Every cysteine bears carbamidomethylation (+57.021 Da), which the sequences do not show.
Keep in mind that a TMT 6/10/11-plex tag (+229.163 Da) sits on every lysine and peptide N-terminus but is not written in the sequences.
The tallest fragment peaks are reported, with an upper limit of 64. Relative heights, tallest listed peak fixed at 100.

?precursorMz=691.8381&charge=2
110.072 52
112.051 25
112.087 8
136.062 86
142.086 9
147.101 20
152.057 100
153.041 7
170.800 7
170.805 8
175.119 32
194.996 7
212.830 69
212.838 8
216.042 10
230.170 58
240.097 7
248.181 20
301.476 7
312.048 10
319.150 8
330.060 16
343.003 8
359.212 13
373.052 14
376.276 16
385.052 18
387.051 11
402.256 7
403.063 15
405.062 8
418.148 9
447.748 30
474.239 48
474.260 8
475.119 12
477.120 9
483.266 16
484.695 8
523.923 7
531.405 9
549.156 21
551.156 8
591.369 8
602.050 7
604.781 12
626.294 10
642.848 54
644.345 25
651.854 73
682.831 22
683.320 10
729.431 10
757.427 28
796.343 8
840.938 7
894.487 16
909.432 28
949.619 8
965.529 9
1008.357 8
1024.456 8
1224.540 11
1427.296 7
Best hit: EDLGLHAY[+79.9663]R
How sure: 0.99
Could also be: none in contention
Modifications: phosphorylation on Y8; Calculated mass: 1381.6594 Da; Explained intensity: 42%; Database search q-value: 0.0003; Source protein: Protein sprouty homolog 2 (SPRY2, O43597); Residues: 169-177; Species: Homo sapiens; Residues the ladder does not order: none
Matched peaks: immonium H 110.072, immonium R-NH3 112.087, y1 175.119, immonium Y(ph) 216.042, intact tag 230.170, b1 359.212, y2 418.148, b6 2+ 447.748, b2 474.239, b7-H2O 2+ 474.260, b7 2+ 483.266, b8 2+ 604.781, p-H3PO4 2+ 642.848, b4 644.345, p-H2O 2+ 682.831, p-NH3 2+ 683.320, a5 729.431, b5 757.427, y6 796.343, b6 894.487, y7 909.432, b7 965.529, y8 1024.456

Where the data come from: Species sampled: Homo sapiens. Conditions of this sample: strain: patient-derived xenograft line GBM84; material: glioblastoma xenograft tumour tissue; health: glioblastoma; method: TMT6plex labelling. The protease here was trypsin. Tandem mass spectra were obtained by HCD.